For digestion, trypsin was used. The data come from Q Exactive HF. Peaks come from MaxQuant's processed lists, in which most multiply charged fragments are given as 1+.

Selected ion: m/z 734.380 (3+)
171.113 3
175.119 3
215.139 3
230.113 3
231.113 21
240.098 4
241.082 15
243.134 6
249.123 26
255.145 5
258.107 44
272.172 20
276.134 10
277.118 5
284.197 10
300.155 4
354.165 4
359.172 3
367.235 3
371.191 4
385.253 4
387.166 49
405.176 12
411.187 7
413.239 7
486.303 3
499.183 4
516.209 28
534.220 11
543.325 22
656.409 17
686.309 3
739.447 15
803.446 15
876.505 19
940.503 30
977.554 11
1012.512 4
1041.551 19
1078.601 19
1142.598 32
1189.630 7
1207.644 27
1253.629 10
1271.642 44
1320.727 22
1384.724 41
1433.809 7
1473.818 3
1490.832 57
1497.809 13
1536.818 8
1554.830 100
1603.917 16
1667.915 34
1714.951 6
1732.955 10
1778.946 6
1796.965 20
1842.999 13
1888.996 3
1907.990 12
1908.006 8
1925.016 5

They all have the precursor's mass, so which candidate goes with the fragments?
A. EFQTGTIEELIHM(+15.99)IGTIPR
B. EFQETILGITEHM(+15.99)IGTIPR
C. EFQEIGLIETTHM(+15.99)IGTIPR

Best fit: C
The matched b and y ions number 12 for A, 14 for B and 20 for C.

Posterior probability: 0.99
Fragment matches: y1 at 175.12, y2 at 272.17, y3 at 385.25, y4 at 486.30, y5 at 543.33, y6 at 656.41, y7 at 803.45, y8 at 940.50, y9 at 1041.55, y10 at 1142.60, y11 at 1271.64, y12 at 1384.72, y13 at 1497.81, y14 at 1554.83, y15 at 1667.92, y16 at 1796.97, y17 at 1925.02, b2 at 277.12, b3 at 405.18, b4 at 534.22, y2-NH3 at 255.15, y7-CH4SO at 739.45, y8-CH4SO at 876.51, y9-CH4SO at 977.55, y10-CH4SO at 1078.60, y11-CH4SO at 1207.64, y11-H2O at 1253.63, y12-CH4SO at 1320.73, y13-CH4SO at 1433.81, y14-CH4SO at 1490.83, y14-H2O at 1536.82, y15-CH4SO at 1603.92, y16-CH4SO at 1732.96, y16-H2O at 1778.95, y17-NH3 at 1907.99, b3-H2O at 387.17, b4-H2O at 516.21, b6-H2O at 686.31, a2 at 249.12, int IG at 171.11, int TI at 215.14, int QE-CO at 230.11, int QE-H2O at 240.10, int EI at 243.13, int QE at 258.11, int FQ at 276.13, int IGL at 284.20, int EIG at 300.16, int QEI at 371.19, int EIGL at 413.24